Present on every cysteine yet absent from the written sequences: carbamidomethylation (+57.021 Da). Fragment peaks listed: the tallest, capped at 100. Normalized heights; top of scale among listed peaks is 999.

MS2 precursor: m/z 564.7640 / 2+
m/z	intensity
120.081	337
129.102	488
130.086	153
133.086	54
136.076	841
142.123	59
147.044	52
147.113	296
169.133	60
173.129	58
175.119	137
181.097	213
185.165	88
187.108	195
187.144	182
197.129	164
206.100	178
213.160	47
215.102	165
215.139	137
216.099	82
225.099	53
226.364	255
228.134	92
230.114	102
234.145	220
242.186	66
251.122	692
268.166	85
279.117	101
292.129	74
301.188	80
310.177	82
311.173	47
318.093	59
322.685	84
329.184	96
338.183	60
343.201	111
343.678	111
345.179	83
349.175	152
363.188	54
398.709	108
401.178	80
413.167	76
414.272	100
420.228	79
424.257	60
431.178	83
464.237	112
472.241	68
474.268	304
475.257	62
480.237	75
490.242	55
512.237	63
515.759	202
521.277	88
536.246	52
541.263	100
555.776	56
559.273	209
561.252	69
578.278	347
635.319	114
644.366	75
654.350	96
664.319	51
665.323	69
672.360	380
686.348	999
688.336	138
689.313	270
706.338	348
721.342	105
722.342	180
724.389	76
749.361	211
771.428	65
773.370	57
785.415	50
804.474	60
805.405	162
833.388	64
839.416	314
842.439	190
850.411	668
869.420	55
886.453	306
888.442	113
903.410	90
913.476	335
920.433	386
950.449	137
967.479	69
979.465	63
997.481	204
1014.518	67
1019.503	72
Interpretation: MFTNNTCLK 0.99
Mods: only the fixed ones
Elemental formula: C47H77N13O15S2
Monoisotopic mass: 1127.5104 Da
Precursor mass error: +2.7 ppm
Explained intensity: 23%
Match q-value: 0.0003
Source protein: E3 ubiquitin-protein ligase HECW2 (HECW2, Q9P2P5)
Residues: 943-951
Taxon: Homo sapiens
Measured neutral mass: 1127.513 Da
Identified fragments: y(1) at 147.113, y(3) at 420.228, y(4) at 521.277, y(5) at 635.319, y(6) at 749.361, y(7) at 850.411, y(8) at 997.481, b(2) at 279.117, y(1)-H2O at 129.102, y(1)-NH3 at 130.086, y(2)-H2O at 242.186, y(7)-NH3 at 833.388, y(8)-H2O at 979.465, y(8)-H2O++ at 490.242, a(2) at 251.122, immonium F at 120.081
Likely co-fragmented peptide: LTAGVPDTPTR/2 at m/z 564.31, with y(1) at 175.119, b(2) at 215.139, b(4) at 343.201, y(4) at 474.268, b(7) at 654.350, y(6) at 686.348, y(7) at 785.415, y(8) at 842.439, y(9) at 913.476, y(10) at 1014.518

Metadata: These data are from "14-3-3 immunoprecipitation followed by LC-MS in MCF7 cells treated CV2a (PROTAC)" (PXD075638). The sample comes from Homo sapiens. Recorded for this sample: strain: MCF7; material: cells; extract: pan-14-3-3 immunoprecipitation. The protease here was trypsin. Precursors were fragmented using HCD; instrument: Orbitrap Exploris 480.